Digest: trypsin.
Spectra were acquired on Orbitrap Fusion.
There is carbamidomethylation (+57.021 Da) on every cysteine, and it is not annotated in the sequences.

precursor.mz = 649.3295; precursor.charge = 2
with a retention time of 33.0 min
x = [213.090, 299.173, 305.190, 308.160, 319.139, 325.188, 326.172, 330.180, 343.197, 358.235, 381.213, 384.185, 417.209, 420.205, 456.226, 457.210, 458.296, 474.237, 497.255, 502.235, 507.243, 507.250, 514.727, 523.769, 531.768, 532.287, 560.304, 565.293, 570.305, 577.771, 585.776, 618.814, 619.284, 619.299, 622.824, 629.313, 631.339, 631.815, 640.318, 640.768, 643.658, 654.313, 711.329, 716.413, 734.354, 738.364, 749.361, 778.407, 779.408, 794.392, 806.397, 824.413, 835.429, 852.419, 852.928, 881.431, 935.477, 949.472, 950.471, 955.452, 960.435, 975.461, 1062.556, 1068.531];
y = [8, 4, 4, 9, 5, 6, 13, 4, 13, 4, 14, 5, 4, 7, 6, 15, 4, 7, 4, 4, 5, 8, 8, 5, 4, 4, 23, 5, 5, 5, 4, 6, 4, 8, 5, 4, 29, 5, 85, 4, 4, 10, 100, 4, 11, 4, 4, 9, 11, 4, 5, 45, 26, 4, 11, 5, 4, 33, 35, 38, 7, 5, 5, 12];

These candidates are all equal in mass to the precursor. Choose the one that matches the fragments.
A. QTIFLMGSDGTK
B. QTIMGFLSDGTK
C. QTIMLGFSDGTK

C fits best.

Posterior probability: 0.90
What each peak is: 711.33 [y7] | 640.32 [precursor-H2O^2+] | 824.41 [y8] | 955.45 [y9] | 457.21 [b4-NH3] | 326.17 [b3-NH3] | 343.20 [b3] | 1068.53 [y10] | 654.31 [y6] | 420.21 [y4] | 474.24 [b4] | 325.19 [b3-H2O] | 456.23 [b4-H2O] | 507.24 [y5] | 975.46 [b9-H2O] | 806.40 [y8-H2O]